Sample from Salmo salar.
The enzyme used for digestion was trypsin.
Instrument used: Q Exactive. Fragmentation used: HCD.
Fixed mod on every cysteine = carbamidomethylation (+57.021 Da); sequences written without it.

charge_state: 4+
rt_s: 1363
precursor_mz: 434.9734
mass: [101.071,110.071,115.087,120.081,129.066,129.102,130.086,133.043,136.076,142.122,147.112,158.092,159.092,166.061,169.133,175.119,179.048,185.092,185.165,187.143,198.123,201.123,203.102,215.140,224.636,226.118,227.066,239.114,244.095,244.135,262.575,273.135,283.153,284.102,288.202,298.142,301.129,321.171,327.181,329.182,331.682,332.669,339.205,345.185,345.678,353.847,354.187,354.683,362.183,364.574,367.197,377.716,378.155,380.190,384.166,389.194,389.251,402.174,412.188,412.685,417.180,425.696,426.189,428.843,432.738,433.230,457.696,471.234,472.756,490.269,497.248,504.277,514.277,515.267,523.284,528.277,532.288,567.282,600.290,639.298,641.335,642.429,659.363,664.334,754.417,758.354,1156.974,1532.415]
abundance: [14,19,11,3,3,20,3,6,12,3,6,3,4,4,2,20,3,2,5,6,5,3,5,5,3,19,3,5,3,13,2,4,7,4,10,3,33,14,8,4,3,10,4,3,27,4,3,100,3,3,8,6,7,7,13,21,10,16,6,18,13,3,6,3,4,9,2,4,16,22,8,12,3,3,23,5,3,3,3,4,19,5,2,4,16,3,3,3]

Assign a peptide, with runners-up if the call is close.
YHTLQDPQLHDTLR (confidence 0.99)

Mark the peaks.
101.07 (immonium Q), 110.07 (immonium H), 136.08 (immonium Y), 158.09 (y1-NH3), 175.12 (y1), 273.14 (a2), 288.20 (y2), 301.13 (b2), 321.17 (y5++), 327.18 (y8+++), 339.21 (internal-PQL), 377.72 (y6++), 384.17 (b3-H2O), 389.25 (y3), 402.17 (b3), 432.74 (y7-H2O++), 433.23 (y7-NH3++), 490.27 (y8++), 497.25 (b4-H2O), 504.28 (y4), 515.27 (b4), 641.34 (y5), 754.42 (y6), 758.35 (b6)